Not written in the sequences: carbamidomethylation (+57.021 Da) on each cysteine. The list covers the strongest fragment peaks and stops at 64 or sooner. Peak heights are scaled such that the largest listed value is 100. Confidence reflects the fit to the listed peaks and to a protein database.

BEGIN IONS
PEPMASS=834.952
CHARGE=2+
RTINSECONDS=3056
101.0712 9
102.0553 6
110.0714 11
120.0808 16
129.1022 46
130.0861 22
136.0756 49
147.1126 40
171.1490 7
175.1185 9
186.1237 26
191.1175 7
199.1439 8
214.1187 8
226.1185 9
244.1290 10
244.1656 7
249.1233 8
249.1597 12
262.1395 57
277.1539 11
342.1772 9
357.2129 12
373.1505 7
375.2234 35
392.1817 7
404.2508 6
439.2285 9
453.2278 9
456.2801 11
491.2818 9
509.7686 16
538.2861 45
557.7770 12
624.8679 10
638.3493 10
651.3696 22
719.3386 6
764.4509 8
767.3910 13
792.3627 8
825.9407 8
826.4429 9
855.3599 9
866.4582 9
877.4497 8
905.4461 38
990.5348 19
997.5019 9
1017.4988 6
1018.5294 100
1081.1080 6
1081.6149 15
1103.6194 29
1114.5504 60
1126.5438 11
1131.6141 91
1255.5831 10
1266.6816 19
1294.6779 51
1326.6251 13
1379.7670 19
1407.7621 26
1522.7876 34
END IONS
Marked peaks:
- 147.11: y1 +K
- 262.14: y2 +D
- 375.22: y3 +L
- 538.29: y4 +Y
- 651.37: y5 +I
- 764.45: y6 +I
- 624.87: y10++
- 792.36: b7
- 905.45: b8 +L
- 453.23: b8++
- 1018.53: b9 +I
- 509.77: b9++
- 1131.61: b10 +I
- 1294.68: b11 +Y
- 1407.76: b12 +L
- 1522.79: b13 +D
- 129.10: y1-H2O
- 130.09: y1-NH3
- 244.13: y2-H2O
- 357.21: y3-H2O
- 191.12: a2
- 877.45: a8
- 990.53: a9
- 1103.62: a10
- 1266.68: a11
- 1379.77: a12
- 825.94: precursor-H2O++
- 826.44: precursor-NH3++
- 249.16: internal IY-CO
- 277.15: internal IY
- 392.18: internal YLD
- 120.08: immonium F
- 136.08: immonium Y
Hits:
  AFSDRNTLIIYLDK | very strong
Modified residues: none
Elemental formula: C76H121N19O23
Monoisotopic mass: 1667.8883 Da
Bond coverage: 8 of 13
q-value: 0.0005
Organism: Homo sapiens
Observed mass: 1667.889 Da
Order not fixed by the main ion series: A1-D4, R5-T7

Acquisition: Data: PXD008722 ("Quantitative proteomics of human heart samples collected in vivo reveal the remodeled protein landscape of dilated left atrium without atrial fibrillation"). Derived from Homo sapiens. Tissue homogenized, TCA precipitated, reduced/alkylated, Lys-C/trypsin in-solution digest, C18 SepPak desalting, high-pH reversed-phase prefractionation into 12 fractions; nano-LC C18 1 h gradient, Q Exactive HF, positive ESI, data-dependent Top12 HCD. Experimental condition: material: right atrium biopsy; clinical group: mitral valve regurgitation; fraction: 4. enzyme=trypsin. Fragment ions were generated by HCD.